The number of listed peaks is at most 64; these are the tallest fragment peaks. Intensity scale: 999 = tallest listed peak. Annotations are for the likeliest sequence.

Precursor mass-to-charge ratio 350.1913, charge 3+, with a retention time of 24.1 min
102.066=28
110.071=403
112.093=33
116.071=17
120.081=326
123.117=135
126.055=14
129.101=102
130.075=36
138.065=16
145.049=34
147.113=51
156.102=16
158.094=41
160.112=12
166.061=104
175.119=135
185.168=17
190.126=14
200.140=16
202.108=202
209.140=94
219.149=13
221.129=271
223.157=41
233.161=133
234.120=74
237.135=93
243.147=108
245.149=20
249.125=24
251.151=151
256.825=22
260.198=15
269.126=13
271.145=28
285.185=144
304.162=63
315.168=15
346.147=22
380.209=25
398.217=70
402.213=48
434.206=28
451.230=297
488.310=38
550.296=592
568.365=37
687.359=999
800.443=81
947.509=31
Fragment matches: [(110.07, "H immonium"), (120.08, "F immonium"), (158.09, "y1-NH3+"), (175.12, "y1+"), (209.14, "int HV-CO"), (221.13, "a2+"), (223.16, "int IH-CO"), (237.14, "int HV"), (249.13, "b2+"), (251.15, "int IH"), (304.16, "y2+"), (398.22, "int FIH"), (434.21, "y3-NH3+"), (451.23, "y3+"), (550.30, "y4+"), (687.36, "y5+"), (800.44, "y6+"), (947.51, "y7+")]
Call: TFIHVFER
Posterior probability: 99%
PTMs: none
Elemental formula: C50H73N13O12
Explained intensity: 70%
Bonds covered: 7 of 7
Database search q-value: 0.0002
Measured neutral mass: 1047.552 Da
Order not shown by the fragments: none

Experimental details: Peptides were produced with trypsin as the protease.